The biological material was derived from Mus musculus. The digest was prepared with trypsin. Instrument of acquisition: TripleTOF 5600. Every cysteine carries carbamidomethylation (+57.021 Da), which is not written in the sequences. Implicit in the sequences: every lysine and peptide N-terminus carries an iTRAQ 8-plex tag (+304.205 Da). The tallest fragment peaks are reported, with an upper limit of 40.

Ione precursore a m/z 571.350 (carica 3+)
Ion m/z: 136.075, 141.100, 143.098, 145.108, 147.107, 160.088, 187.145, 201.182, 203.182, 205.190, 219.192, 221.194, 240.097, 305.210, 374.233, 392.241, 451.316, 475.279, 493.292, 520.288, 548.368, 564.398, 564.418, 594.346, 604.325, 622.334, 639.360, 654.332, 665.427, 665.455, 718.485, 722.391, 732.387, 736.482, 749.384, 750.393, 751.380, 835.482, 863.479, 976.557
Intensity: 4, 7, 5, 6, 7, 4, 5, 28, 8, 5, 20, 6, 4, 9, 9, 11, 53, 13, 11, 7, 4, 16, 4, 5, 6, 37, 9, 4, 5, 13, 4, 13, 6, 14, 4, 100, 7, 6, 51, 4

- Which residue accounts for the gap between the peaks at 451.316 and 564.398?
  A difference of 113.082 is observed; it matches leucine or isoleucine (L/I), residue mass 113.084.

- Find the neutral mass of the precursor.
  By the relation M = (m/z − 1.00728) × 3, M is 1711.028 Da.

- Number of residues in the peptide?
  Its length is 10 residues.

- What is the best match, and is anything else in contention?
  STEQILATLK
Confidence: confident

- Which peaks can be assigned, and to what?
  451.316 (y1); 564.398 (y2); 665.455 (y3); 736.482 (y4); 392.241 (b1); 493.292 (b2); 622.334 (b3); 750.393 (b4); 863.479 (b5); 976.557 (b6); 718.485 (y4-H2O); 475.279 (b2-H2O); 604.325 (b3-H2O); 732.387 (b4-H2O); 594.346 (a3); 835.482 (a5); 305.210 (whole tag)

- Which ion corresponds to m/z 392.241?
  That peak, m/z 392.241, is b1: the first residue (S), charge 1+.

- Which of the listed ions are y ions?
  y1, y2, y3 and y4.

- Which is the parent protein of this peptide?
  Pre-mRNA-processing factor 19 (Prpf19, Q99KP6), residues 252 to 261.

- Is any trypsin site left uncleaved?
  Zero missed sites.